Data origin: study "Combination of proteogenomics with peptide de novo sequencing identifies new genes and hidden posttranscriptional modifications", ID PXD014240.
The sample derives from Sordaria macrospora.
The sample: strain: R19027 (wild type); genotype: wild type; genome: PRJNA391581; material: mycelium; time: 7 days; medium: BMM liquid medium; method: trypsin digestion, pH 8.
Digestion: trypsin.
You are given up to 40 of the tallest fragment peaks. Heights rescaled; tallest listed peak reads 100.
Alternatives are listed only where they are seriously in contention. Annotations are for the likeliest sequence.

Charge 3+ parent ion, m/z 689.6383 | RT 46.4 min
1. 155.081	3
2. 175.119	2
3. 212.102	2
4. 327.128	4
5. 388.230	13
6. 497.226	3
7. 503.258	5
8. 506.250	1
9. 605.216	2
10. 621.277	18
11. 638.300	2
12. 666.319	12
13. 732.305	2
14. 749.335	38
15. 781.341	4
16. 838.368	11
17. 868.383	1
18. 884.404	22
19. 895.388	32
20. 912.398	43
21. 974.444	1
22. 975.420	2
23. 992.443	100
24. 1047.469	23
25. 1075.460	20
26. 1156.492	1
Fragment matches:
175.119  y1 +R
388.230  y4 +AAA
503.258  y5 +D
666.319  y6 +Y
781.341  y7 +D
838.368  y8 +G
895.388  y9 +G
992.443  y10 +P
506.250  b3 +RYW
621.277  b4 +D
749.335  b5 +Q
912.398  b6 +Y
1075.460  b7 +Y
975.420  y10-NH3
732.305  b5-NH3
884.404  a6
1047.469  a7
155.081  internal-PG
212.102  internal-PGG
327.128  internal-PGGD
605.216  internal-PGGDYD
Peptide: RYWDQYYPGGDYDAAAR, near certain, 99%
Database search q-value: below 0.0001
Measured neutral mass: 2065.893 Da
Stretches of unproven order: R1-W3